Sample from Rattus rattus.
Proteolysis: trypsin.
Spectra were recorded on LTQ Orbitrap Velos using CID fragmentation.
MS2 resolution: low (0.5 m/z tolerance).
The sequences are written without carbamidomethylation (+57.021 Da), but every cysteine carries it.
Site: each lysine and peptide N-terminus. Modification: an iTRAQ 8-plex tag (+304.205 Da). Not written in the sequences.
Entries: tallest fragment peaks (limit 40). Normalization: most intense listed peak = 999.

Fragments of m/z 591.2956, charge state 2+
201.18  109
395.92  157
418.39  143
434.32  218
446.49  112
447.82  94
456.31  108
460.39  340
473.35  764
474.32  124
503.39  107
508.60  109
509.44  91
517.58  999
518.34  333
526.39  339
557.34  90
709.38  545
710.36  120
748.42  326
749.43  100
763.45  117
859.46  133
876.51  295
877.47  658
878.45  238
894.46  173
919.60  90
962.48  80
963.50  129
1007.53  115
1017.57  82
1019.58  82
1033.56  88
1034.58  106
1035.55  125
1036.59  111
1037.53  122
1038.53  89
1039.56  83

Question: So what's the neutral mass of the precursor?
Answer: The m/z less the proton mass (1.00728), all multiplied by 2, is 1180.577 Da.

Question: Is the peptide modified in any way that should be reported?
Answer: None.

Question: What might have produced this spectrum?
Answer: ECDNALR
Probability: 95%
Alternative assignments: none in contention

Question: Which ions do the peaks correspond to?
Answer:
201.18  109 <none>
395.92  157 <none>
418.39  143 <none>
434.32  218 <b1>
446.49  112 <none>
447.82  94 <none>
456.31  108 <y4-NH3>
460.39  340 <none>
473.35  764 <y4>
474.32  124 <y4 isotope>
503.39  107 <none>
508.60  109 <none>
509.44  91 <none>
517.58  999 <none>
518.34  333 <none>
526.39  339 <none>
557.34  90 <none>
709.38  545 <b3>
710.36  120 <b3 isotope>
748.42  326 <y6>
749.43  100 <y6 isotope>
763.45  117 <none>
859.46  133 <none>
876.51  295 <b5-H2O>
877.47  658 <b5-NH3>
878.45  238 <b5-NH3 isotope>
894.46  173 <b5>
919.60  90 <none>
962.48  80 <none>
963.50  129 <none>
1007.53  115 <b6>
1017.57  82 <none>
1019.58  82 <none>
1033.56  88 <none>
1034.58  106 <none>
1035.55  125 <none>
1036.59  111 <none>
1037.53  122 <none>
1038.53  89 <none>
1039.56  83 <none>

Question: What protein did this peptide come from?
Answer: Talin 1 (Tln1, G3V852, Rattus norvegicus), residues 1411 to 1417 (not unique: other genes encoding it, 3).